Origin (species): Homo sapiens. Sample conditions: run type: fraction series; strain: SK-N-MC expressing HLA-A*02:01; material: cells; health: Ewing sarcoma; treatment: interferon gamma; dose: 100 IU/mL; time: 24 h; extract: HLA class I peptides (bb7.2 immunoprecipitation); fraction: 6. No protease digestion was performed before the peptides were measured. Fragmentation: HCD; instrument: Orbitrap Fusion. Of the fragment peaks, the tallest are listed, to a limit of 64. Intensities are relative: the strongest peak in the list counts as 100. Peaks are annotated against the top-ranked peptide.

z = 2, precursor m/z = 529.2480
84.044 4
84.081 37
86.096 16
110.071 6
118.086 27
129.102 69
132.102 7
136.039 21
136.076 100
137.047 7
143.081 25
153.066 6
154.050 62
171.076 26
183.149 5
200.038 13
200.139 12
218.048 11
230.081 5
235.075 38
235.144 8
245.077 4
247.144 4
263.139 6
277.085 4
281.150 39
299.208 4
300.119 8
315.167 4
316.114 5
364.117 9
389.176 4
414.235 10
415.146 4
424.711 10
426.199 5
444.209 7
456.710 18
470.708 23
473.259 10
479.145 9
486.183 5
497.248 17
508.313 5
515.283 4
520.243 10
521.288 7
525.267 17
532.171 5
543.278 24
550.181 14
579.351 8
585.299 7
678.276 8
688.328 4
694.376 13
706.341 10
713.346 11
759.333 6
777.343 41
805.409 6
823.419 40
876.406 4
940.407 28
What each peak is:
  136.076 Imm-Y
  777.343 b7
  823.419 y7
  281.150 y2
  235.075 b2
  84.081 Imm-K-NH3
  940.407 b8
  118.086 y1
  171.076 b2-CH4SO
  470.708 b8²⁺
  497.248 precursor-CH4SO²⁺
  550.181 b5
  694.376 y6
  200.139 int(AK)
  713.346 b7-CH4SO
  520.243 precursor-H2O²⁺
  414.235 int(DAKV)
  479.145 b4
  364.117 b3
  678.276 b6
  579.351 y5
  300.119 b3-CH4SO
  444.209 int(EDAK)
  759.333 b7-H2O
  805.409 y7-H2O
  263.139 y2-H2O
  486.183 b5-CH4SO
  532.171 b5-H2O
  316.114 int(EDA)
  508.313 y4
  315.167 int(DAK)
  415.146 b4-CH4SO
  299.208 int(AKV)
  389.176 b7²⁺
  245.077 int(ED)
  277.085 int(M(+15.99)E)
  84.044 Imm-E-H2O
  876.406 b8-CH4SO
Candidates:
  SM(+15.99)EDAKVYV 0.99
Theoretical neutral mass: 1056.4798 Da
Error: +1.6 ppm
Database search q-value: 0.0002
Observed mass: 1056.481 Da
Order taken from the database: S1-M2